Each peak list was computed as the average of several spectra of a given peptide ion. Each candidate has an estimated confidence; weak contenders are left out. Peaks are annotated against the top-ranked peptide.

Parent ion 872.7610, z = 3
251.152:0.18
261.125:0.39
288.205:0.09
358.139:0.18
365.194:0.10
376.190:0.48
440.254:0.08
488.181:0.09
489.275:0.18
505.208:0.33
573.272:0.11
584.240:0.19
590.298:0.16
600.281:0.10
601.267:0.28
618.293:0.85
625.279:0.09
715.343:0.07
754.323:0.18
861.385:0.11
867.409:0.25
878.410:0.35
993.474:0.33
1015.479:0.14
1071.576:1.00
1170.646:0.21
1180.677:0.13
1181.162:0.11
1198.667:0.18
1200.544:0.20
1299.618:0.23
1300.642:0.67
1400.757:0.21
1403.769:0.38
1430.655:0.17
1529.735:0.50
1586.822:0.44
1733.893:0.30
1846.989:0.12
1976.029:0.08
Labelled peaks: y2 +IR 288.205; y9 1071.576; y10 +V 1170.646; b2 +LH 251.152; b3 +N 365.194; b5 +ME 625.279; b6 +E 754.323; b7 +L 867.409; b10 +FGE 1200.544; b11 +V 1299.618
Best match: LHNMEELFGEVM(+15.99)VPTEEVVEIR - 0.90
Intensity explained: 25% | Bond coverage: 10 of 21 | Order not shown by the fragments: L1-H2, M4-E5, F8-E10, P14-E20, I21-R22

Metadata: Species of origin: Escherichia coli. Fragmentation: HCD.